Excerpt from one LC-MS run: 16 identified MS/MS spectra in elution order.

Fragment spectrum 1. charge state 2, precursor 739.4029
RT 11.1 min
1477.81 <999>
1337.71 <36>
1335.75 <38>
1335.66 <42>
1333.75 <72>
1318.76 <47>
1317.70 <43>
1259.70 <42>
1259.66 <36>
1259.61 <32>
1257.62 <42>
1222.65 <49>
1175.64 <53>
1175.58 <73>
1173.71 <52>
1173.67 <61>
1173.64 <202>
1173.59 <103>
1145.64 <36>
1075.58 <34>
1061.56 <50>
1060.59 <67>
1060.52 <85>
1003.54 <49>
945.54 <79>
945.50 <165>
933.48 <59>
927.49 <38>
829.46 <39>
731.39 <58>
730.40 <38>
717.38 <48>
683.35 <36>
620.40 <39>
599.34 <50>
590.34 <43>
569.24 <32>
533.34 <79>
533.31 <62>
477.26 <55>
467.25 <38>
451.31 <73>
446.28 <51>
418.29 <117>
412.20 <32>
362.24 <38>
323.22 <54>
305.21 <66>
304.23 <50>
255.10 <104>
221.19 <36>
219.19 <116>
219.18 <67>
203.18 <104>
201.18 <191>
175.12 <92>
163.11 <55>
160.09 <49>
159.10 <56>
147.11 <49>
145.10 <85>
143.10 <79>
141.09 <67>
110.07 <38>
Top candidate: (itraq8)-LDTQGNVIGTR (good, 90%)
Modified residues: an iTRAQ 8-plex tag on the N-terminus | Molecular formula: C55[13C]7H108N19[15N]O21 | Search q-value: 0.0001
What each peak is: 175.12 [y1], 945.50 [y9], 1060.52 [y10], 418.29 [b1], 533.31 [b2], 933.48 [b6], 1145.64 [b8], 927.49 [y9-H2O], 730.40 [precursor-H2O(2+)], 1477.81 [precursor], 305.21 [tag ion]

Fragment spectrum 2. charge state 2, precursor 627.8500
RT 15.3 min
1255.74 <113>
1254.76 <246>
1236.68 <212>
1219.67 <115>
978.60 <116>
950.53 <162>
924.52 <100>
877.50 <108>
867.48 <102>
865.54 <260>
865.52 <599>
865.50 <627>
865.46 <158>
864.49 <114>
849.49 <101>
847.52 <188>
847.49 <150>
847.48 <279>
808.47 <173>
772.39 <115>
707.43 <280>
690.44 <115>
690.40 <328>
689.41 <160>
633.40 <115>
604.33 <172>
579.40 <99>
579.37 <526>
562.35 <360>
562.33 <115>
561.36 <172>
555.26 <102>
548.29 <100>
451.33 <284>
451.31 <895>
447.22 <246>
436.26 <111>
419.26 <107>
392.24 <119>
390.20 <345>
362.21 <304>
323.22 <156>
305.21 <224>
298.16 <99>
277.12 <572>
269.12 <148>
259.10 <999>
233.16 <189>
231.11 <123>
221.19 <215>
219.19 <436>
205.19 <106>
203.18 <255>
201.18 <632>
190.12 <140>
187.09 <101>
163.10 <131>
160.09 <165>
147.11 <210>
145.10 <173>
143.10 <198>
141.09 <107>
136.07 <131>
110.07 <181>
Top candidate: (ac)-SFIGTQQK(itraq8) (firm, 99%)
Modified residues: acetylation on the N-terminus and an iTRAQ 8-plex tag on K8 | Molecular formula: C49[13C]7H91N14[15N]O17 | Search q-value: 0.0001
What each peak is: 451.31 [y1], 579.37 [y2], 707.43 [y3], 808.47 [y4], 865.50 [y5], 277.12 [b2], 390.20 [b3], 447.22 [b4], 561.36 [y2-H2O], 562.35 [y2-NH3], 690.40 [y3-NH3], 847.49 [y5-H2O], 259.10 [b2-H2O]

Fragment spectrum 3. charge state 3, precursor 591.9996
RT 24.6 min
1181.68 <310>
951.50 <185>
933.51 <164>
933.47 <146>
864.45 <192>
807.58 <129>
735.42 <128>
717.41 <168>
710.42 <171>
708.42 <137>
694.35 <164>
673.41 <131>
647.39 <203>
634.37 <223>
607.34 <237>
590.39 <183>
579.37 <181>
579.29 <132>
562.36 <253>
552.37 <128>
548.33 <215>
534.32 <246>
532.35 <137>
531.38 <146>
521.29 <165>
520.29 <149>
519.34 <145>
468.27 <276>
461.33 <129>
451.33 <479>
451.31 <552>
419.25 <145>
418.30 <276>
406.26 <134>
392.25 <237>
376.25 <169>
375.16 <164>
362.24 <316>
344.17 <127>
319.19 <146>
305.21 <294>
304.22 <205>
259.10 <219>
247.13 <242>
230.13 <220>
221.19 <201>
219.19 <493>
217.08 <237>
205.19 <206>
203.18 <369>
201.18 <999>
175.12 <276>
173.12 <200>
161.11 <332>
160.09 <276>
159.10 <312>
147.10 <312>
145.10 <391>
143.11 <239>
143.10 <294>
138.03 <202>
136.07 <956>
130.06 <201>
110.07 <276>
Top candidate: (itraq8)-SEITESLMQK(itraq8) (firm, 99%)
Modified residues: an iTRAQ 8-plex tag on the N-terminus and an iTRAQ 8-plex tag on K10 | Molecular formula: C62[13C]14H132N18[15N]2O25S | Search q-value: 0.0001
What each peak is: 451.31 [y1], 579.37 [y2], 710.42 [y3], 520.29 [y6(2+)], 392.25 [b1], 521.29 [b2], 634.37 [b3], 735.42 [b4], 864.45 [b5], 951.50 [b6], 562.36 [y2-NH3], 717.41 [b4-H2O], 933.47 [b6-H2O], 305.21 [tag ion]

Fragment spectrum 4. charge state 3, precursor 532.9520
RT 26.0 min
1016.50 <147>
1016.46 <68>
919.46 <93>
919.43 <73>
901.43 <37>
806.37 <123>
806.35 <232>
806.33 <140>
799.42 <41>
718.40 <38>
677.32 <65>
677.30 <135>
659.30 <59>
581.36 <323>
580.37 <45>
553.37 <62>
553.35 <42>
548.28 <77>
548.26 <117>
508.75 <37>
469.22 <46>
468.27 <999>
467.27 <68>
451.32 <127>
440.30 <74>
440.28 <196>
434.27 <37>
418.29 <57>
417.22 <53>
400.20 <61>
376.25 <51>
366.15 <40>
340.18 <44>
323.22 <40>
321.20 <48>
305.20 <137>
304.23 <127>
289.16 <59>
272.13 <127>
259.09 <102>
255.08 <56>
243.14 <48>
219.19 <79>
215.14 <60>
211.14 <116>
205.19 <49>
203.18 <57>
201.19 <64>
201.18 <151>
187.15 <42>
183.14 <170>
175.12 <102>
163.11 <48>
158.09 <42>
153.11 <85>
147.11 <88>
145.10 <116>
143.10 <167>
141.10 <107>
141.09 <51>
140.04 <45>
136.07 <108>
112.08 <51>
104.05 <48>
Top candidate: (itraq8)-YIPLEEMQNR (firm, 99%)
Modified residues: an iTRAQ 8-plex tag on the N-terminus | Molecular formula: C63[13C]7H113N18[15N]O21S | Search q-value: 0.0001
What each peak is: 175.12 [y1], 289.16 [y2], 417.22 [y3], 548.26 [y4], 677.30 [y5], 806.35 [y6], 919.43 [y7], 1016.50 [y8], 508.75 [y8(2+)], 468.27 [b1], 581.36 [b2], 272.13 [y2-NH3], 400.20 [y3-NH3], 659.30 [y5-H2O], 901.43 [y7-H2O], 440.28 [a1], 553.37 [a2], 259.09 [int. EE], 136.07 [imm Y]

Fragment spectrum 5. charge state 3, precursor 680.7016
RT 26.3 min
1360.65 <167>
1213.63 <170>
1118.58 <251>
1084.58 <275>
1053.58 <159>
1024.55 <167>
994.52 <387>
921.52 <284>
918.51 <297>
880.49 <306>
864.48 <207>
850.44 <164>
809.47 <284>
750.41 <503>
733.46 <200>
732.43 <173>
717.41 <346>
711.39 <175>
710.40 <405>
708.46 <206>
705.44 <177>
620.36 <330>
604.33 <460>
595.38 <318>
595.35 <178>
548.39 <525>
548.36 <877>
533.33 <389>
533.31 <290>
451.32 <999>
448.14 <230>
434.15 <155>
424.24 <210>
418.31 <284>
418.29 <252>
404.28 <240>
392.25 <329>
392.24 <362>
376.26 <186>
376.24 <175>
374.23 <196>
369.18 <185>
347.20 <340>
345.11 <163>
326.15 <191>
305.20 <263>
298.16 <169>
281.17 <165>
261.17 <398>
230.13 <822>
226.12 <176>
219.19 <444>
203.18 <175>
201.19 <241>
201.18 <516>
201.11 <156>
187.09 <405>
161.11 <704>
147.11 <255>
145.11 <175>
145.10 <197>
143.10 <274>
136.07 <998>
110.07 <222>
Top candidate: (itraq8)-ALTC(cam)PAAELVDGSK(itraq8) (firm, 99%)
Modified residues: an iTRAQ 8-plex tag on the N-terminus, carbamidomethylation on C4 and an iTRAQ 8-plex tag on K14 | Molecular formula: C74[13C]14H150N22[15N]2O28S | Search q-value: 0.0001
What each peak is: 451.32 [y1], 595.38 [y3], 710.40 [y4], 809.47 [y5], 376.26 [b1], 750.41 [b4], 918.51 [b6], 1118.58 [b8], 261.17 [y2-NH3(2+)], 347.20 [y4-NH3(2+)]

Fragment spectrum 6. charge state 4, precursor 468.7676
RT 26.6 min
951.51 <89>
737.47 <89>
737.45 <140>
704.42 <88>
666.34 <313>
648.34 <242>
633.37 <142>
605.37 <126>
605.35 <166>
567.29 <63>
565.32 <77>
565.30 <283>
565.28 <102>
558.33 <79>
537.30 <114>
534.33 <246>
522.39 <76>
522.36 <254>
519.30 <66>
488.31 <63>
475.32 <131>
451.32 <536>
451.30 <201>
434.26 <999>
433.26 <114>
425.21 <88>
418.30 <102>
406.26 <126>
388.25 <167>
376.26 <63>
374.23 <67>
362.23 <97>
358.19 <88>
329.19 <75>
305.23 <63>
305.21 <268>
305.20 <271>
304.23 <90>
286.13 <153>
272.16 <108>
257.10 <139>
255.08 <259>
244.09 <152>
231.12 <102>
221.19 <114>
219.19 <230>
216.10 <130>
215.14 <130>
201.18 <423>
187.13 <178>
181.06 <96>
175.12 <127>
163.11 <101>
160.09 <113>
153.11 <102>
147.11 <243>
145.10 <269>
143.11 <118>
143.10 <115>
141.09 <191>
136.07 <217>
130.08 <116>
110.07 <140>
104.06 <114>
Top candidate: (itraq8)-EMTLGDALSQAK(itraq8) (firm, 99%)
Modified residues: an iTRAQ 8-plex tag on the N-terminus and an iTRAQ 8-plex tag on K12 | Molecular formula: C66[13C]14H138N20[15N]2O26S | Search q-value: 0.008
What each peak is: 451.32 [y1], 522.36 [y2], 737.45 [y4], 434.26 [b1], 565.30 [b2], 666.34 [b3], 648.34 [b3-H2O], 406.26 [a1], 537.30 [a2], 244.09 [int. GDA], 104.06 [imm M], 305.21 [tag ion]

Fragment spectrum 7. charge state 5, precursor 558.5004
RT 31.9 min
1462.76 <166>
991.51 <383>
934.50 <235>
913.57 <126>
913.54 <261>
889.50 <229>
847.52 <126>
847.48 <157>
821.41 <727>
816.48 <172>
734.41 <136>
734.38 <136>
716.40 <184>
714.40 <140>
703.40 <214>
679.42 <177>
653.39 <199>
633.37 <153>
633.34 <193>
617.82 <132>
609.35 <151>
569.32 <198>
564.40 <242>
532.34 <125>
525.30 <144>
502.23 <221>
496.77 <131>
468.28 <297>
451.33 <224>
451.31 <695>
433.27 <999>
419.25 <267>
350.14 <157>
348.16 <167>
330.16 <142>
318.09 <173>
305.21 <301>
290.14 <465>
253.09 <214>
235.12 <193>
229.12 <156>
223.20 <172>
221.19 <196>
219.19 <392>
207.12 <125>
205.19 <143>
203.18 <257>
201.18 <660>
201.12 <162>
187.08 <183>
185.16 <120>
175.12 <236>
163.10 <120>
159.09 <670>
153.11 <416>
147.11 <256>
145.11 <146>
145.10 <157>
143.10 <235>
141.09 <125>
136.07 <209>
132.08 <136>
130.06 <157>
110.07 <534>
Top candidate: (itraq8)-QVGGGWLVQDSDDLTPHDIK(itraq8) (good, 90%)
Modified residues: an iTRAQ 8-plex tag on the N-terminus and an iTRAQ 8-plex tag on K20 | Molecular formula: C109[13C]14H194N32[15N]2O39 | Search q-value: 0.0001
What each peak is: 451.31 [y1], 564.40 [y2], 679.42 [y3], 816.48 [y4], 913.54 [y5], 433.27 [b1], 532.34 [b2], 703.40 [b5], 889.50 [b6], 318.09 [int. DSD], 350.14 [int. PHD], 110.07 [imm H], 159.09 [imm W]

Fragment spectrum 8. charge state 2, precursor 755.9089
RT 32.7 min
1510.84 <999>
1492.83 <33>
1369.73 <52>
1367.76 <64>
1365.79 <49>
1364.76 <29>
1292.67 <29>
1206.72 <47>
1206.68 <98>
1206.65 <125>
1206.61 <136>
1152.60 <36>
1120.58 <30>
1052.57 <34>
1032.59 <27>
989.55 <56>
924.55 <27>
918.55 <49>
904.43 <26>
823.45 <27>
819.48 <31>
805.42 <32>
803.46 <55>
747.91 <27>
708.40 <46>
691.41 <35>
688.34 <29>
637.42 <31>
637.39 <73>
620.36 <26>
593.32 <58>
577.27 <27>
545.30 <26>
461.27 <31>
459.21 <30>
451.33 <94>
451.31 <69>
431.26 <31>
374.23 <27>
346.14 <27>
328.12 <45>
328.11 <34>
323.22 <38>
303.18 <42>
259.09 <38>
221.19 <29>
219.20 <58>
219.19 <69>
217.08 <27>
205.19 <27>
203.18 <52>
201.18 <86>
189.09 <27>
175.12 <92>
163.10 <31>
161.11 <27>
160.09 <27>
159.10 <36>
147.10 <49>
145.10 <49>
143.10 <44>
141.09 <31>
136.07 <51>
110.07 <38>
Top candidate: (itraq8)-SSNPLWYAIR (good, 90%)
Modified residues: an iTRAQ 8-plex tag on the N-terminus | Molecular formula: C63[13C]7H107N18[15N]O18 | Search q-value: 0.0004
What each peak is: 175.12 [y1], 708.40 [y5], 593.32 [b3], 803.46 [b5], 989.55 [b6], 1152.60 [b7], 461.27 [b2-H2O], 1206.61 [b8-NH3], 1510.84 [precursor]

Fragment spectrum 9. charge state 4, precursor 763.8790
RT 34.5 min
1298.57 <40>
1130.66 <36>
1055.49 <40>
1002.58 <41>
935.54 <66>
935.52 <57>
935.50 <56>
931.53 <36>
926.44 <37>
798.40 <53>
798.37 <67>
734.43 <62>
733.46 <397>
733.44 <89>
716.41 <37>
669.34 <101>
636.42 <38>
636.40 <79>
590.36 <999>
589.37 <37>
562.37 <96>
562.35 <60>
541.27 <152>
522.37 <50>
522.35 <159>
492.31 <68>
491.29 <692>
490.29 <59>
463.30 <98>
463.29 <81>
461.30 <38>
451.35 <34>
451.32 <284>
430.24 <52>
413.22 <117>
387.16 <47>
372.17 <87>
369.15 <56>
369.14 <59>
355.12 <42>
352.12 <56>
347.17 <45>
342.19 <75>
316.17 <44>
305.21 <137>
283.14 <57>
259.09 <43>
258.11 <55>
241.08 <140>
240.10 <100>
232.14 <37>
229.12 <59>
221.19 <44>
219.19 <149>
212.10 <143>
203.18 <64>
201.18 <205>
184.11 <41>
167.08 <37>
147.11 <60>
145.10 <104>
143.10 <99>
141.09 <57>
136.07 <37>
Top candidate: (itraq8)-WVPPFAQQEQEENMVSDPNAK(itraq8) (good, 90%)
Modified residues: an iTRAQ 8-plex tag on the N-terminus and an iTRAQ 8-plex tag on K21 | Molecular formula: C121[13C]14H206N34[15N]2O42S | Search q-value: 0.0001
What each peak is: 451.32 [y1], 522.35 [y2], 636.40 [y3], 733.44 [y4], 935.52 [y6], 491.29 [b1], 590.36 [b2], 931.53 [b5], 1002.58 [b6], 716.41 [y4-NH3], 463.30 [a1], 562.37 [a2], 240.10 [int. QE-H2O], 241.08 [int. EE-H2O], 258.11 [int. QE], 259.09 [int. EE], 283.14 [int. PNA], 316.17 [int. PFA], 347.17 [int. FAQ], 413.22 [int. PPFA], 669.34 [int. PPFAQQ]

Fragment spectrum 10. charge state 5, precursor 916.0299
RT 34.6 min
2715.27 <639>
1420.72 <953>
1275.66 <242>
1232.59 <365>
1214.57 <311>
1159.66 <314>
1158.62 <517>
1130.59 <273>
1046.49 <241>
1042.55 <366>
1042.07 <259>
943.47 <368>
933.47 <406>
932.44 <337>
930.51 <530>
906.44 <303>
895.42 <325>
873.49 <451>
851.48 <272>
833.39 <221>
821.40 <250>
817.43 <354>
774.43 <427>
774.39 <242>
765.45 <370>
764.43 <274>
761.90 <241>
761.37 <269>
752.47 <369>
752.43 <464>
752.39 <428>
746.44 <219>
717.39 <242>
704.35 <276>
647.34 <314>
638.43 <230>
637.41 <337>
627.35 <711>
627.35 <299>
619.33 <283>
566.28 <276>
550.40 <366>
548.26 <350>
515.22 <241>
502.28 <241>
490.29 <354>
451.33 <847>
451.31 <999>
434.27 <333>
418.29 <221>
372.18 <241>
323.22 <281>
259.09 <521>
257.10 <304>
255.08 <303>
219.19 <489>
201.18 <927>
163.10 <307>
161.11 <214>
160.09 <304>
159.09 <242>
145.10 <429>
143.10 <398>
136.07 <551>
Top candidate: (itraq8)-GAGHFVGVEFDTYSNSEYNDPPTDHVGIDVNSVDSVK(itraq8) (good, 90%)
Modified residues: an iTRAQ 8-plex tag on the N-terminus and an iTRAQ 8-plex tag on K37 | Molecular formula: C187[13C]14H299N51[15N]2O69 | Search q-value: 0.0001
What each peak is: 451.31 [y1], 637.41 [y3], 752.43 [y4], 1042.07 [y17(2+)], 490.29 [b3], 627.35 [b4], 774.43 [b5], 873.49 [b6], 930.51 [b7], 1158.62 [b9], 1420.72 [b11], 943.47 [b15(2+)], 752.39 [b12-H2O(2+)], 136.07 [imm Y]

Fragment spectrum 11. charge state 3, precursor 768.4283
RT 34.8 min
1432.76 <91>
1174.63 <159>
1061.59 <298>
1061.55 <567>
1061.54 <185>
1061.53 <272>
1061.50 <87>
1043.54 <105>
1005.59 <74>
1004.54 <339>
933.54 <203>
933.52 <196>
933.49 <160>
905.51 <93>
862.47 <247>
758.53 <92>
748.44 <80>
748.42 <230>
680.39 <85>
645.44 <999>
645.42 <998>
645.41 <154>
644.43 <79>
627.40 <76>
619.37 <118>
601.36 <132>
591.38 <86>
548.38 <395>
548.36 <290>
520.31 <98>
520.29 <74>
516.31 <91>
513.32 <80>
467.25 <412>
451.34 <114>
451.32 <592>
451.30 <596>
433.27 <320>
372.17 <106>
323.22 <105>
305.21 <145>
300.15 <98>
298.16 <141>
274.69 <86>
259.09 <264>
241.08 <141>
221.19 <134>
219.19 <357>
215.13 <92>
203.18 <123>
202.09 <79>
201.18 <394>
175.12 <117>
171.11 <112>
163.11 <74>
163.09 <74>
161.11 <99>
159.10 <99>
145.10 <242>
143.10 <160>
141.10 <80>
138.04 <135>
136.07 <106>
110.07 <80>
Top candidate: (itraq8)-QSVENAAGLEELLPPK(itraq8) (firm, 99%)
Modified residues: an iTRAQ 8-plex tag on the N-terminus and an iTRAQ 8-plex tag on K16 | Molecular formula: C88[13C]14H171N25[15N]2O32 | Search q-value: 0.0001
What each peak is: 451.32 [y1], 548.38 [y2], 274.69 [y2(2+)], 645.42 [y3], 433.27 [b1], 520.31 [b2], 619.37 [b3], 748.42 [b4], 862.47 [b5], 933.49 [b6], 1004.54 [b7], 1061.55 [b8], 1174.63 [b9], 601.36 [b3-H2O], 1043.54 [b8-H2O], 591.38 [a3], 300.15 [int. GLE], 305.21 [tag ion]

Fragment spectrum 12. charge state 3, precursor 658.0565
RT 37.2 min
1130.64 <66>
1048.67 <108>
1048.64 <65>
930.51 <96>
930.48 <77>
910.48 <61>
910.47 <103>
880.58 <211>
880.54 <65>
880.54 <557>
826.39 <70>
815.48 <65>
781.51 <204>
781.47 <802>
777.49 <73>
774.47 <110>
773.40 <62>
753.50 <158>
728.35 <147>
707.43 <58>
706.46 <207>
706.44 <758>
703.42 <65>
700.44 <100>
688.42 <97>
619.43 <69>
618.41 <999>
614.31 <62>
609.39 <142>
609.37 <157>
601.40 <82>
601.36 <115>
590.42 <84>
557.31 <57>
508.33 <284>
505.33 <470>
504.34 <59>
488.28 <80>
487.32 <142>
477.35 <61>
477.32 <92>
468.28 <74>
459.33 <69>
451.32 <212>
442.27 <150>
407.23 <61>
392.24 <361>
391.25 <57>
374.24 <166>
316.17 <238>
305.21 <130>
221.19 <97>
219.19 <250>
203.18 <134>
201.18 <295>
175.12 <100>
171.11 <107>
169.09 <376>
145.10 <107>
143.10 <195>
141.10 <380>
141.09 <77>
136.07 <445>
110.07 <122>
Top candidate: (itraq8)-SILYVPAFAPTGK(itraq8) (firm, 99%)
Modified residues: an iTRAQ 8-plex tag on the N-terminus and an iTRAQ 8-plex tag on K13 | Molecular formula: C80[13C]14H150N20[15N]2O23 | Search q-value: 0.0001
What each peak is: 451.32 [y1], 508.33 [y2], 609.39 [y3], 706.44 [y4], 777.49 [y5], 392.24 [b1], 505.33 [b2], 618.41 [b3], 781.47 [b4], 880.54 [b5], 1048.64 [b7], 688.42 [y4-H2O], 487.32 [b2-H2O], 477.32 [a2], 590.42 [a3], 316.17 [int. PAF], 305.21 [tag ion]

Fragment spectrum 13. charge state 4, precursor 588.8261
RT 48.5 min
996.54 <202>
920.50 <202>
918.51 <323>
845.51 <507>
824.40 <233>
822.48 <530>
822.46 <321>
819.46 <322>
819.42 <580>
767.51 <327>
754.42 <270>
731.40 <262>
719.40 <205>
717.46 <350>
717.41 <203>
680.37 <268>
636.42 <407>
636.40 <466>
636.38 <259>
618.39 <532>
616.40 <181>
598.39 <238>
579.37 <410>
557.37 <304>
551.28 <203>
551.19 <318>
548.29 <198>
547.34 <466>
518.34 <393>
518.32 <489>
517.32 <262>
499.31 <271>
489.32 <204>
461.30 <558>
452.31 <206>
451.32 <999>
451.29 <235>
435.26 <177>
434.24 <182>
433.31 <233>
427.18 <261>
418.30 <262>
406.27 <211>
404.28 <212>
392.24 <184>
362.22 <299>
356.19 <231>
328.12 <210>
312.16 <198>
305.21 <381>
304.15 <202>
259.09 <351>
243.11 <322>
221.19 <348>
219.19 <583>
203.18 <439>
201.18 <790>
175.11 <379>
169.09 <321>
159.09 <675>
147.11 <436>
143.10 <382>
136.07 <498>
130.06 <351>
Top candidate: (itraq8)-GVGWDVSAIGNAVWGGAK(itraq8) (good, 90%)
Modified residues: an iTRAQ 8-plex tag on the N-terminus and an iTRAQ 8-plex tag on K18 | Molecular formula: C93[13C]14H166N28[15N]2O29 | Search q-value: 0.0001
What each peak is: 451.32 [y1], 579.37 [y3], 636.40 [y4], 822.48 [y5], 461.30 [b2], 518.32 [b3], 819.42 [b5], 918.51 [b6], 433.31 [a2], 243.11 [int. GNA], 356.19 [int. AIGN]

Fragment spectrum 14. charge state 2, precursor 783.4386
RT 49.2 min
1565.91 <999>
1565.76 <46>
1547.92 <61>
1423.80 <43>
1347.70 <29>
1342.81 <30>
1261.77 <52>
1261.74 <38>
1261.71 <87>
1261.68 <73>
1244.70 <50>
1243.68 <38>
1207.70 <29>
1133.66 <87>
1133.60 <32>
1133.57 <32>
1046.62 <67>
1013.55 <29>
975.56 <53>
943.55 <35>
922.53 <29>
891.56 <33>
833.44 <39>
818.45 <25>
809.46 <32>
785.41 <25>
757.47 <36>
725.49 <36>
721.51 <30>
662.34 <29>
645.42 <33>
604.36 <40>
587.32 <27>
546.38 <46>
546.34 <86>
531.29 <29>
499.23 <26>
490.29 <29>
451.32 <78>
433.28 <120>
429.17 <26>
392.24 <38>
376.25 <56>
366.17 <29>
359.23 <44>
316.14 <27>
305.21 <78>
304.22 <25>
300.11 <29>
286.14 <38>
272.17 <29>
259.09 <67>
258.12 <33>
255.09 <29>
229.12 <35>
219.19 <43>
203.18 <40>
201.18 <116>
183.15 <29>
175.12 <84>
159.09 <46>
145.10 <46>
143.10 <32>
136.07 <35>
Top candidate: (itraq8)-QSAFALLGDLAR (good, 90%)
Modified residues: an iTRAQ 8-plex tag on the N-terminus | Molecular formula: C63[13C]7H116N19[15N]O20 | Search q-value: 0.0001
What each peak is: 175.12 [y1], 359.23 [y3], 531.29 [y5], 757.47 [y7], 975.56 [y9], 1046.62 [y10], 433.28 [b1], 809.46 [b5], 922.53 [b6], 1565.91 [precursor]

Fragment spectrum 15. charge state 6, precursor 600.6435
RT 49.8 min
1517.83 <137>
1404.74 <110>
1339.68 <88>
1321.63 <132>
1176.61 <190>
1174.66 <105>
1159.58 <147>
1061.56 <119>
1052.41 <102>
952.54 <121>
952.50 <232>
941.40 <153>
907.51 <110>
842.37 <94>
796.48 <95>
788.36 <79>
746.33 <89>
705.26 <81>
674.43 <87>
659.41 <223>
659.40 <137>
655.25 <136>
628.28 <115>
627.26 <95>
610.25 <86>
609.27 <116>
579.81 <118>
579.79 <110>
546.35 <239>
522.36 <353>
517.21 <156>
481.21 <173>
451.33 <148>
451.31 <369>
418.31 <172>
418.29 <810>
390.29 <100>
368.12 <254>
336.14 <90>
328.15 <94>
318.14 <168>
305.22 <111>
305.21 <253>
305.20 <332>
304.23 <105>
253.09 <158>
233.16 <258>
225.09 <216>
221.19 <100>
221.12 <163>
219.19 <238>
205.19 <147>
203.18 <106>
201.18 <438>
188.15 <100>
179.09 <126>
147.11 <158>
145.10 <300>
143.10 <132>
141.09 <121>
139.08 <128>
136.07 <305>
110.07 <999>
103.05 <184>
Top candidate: (itraq8)-LQAGYDHSYFFISTFIDDHIQHHAK(itraq8) (good, 90%)
Modified residues: an iTRAQ 8-plex tag on the N-terminus and an iTRAQ 8-plex tag on K25 | Molecular formula: C153[13C]14H240N42[15N]2O45 | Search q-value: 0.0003
What each peak is: 451.31 [y1], 522.36 [y2], 659.41 [y3], 796.48 [y4], 1174.66 [y7], 1404.74 [y9], 1517.83 [y10], 546.35 [b2], 674.43 [b4], 952.50 [b6], 1176.61 [b8], 1339.68 [b9], 907.51 [y5-NH3], 1159.58 [b8-NH3], 579.79 [b8-H2O(2+)], 1321.63 [b9-H2O], 390.29 [a1], 368.12 [int. DDH], 481.21 [int. IDDH]

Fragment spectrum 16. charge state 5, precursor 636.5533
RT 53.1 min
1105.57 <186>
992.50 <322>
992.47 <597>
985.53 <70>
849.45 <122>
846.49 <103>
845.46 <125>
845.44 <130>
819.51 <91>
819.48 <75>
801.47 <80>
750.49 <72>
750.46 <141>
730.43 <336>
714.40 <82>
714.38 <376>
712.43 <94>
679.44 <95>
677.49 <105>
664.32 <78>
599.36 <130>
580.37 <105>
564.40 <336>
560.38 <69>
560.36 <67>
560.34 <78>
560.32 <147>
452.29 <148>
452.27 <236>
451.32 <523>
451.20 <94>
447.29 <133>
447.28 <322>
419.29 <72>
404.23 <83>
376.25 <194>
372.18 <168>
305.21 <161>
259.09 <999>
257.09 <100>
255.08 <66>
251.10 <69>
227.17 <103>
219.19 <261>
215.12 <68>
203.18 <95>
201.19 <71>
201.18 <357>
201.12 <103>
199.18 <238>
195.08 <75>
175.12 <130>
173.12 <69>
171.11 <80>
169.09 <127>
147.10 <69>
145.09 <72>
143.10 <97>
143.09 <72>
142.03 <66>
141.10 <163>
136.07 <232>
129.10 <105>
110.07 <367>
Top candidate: (itraq8)-FFDYDLLIIGAGVGGHGAALHAVEK(itraq8) (good, 90%)
Modified residues: an iTRAQ 8-plex tag on the N-terminus and an iTRAQ 8-plex tag on K25 | Molecular formula: C134[13C]14H228N36[15N]2O39 | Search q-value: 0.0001
What each peak is: 451.32 [y1], 580.37 [y2], 679.44 [y3], 750.46 [y4], 714.38 [b3], 992.47 [b5], 1105.57 [b6], 305.21 [tag ion]

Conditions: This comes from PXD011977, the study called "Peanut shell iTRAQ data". Sample organism: Arachis hypogaea. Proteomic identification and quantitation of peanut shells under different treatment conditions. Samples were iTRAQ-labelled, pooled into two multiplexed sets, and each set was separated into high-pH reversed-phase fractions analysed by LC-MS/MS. The sample: run type: fraction series; material: shell; extract: high-pH reversed-phase peptide fraction; itraq channels: mixed treatment conditions. Proteins were cut into peptides with trypsin. Measured on TripleTOF 5600.